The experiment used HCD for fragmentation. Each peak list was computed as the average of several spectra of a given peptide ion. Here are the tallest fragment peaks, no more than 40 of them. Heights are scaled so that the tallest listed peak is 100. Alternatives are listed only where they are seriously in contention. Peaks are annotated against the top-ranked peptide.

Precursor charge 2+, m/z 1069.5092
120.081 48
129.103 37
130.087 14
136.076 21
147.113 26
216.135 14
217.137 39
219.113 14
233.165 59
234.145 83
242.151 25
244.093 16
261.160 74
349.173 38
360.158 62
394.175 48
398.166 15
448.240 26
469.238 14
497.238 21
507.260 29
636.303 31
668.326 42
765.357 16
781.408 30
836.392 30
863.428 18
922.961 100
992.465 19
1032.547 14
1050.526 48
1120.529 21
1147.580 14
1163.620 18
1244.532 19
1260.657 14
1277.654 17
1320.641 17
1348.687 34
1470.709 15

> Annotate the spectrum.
{"y1 +K": 147.113, "y2 +S": 234.145, "y3 +D": 349.173, "y4 +V": 448.240, "y6 +GY": 668.326, "y7 +I": 781.408, "b2 +FL": 261.160, "b10": 1244.532, "b12 +II": 1470.709, "y1-H2O": 129.103, "y1-NH3": 130.087, "y2-H2O": 216.135, "a2": 233.165, "imm. F": 120.081, "imm. Y": 136.076}

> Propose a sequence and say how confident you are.
FLVC(+57.02)N(+0.98)EDIDHIIGYVDSK
Assignment confidence: confident

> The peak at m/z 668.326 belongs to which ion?
m/z 668.326 represents y6, namely the last 6 residues (GYVDSK), charge 1+.